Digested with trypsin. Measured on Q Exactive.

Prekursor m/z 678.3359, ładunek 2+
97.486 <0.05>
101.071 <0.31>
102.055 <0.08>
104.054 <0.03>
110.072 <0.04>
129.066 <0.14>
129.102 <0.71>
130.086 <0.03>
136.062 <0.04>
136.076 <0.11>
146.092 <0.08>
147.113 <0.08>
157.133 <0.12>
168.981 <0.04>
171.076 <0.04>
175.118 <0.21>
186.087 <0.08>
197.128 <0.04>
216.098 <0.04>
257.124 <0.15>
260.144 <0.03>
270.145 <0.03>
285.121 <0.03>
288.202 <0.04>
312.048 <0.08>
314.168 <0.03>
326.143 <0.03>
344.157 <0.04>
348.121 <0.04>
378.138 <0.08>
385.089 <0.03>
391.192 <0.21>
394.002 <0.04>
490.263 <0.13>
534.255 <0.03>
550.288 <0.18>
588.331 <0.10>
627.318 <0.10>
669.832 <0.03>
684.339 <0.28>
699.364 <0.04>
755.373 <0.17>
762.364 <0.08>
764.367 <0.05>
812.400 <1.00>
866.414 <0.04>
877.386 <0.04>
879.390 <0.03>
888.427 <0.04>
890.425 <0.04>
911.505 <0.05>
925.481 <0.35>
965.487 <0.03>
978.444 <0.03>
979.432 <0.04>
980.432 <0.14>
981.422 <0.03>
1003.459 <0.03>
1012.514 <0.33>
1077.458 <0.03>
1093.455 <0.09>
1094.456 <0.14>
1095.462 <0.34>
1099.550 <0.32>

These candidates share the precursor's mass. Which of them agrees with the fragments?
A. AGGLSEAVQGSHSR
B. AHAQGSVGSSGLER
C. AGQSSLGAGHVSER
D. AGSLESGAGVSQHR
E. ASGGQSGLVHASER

C. The number of matched b and y ions is 3 for A, 1 for B, 16 for C, 3 for D and 4 for E.

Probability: 99%
Assigned peaks: y1+ at 175.118 | y3+ at 391.192 | y4+ at 490.263 | y5+ at 627.318 | y6+ at 684.339 | y7+ at 755.373 | y8+ at 812.400 | y9+ at 925.481 | y10+ at 1012.514 | y11+ at 1099.550 | y11++ at 550.288 | b2+ at 129.066 | b3+ at 257.124 | b4+ at 344.157 | b10+ at 866.414 | b11+ at 965.487 | b4-H2O+ at 326.143 | a2+ at 101.071 | precursor-NH3++ at 669.832 | internal GQ at 186.087 | internal QS at 216.098 | imm(E) at 102.055 | imm(H) at 110.072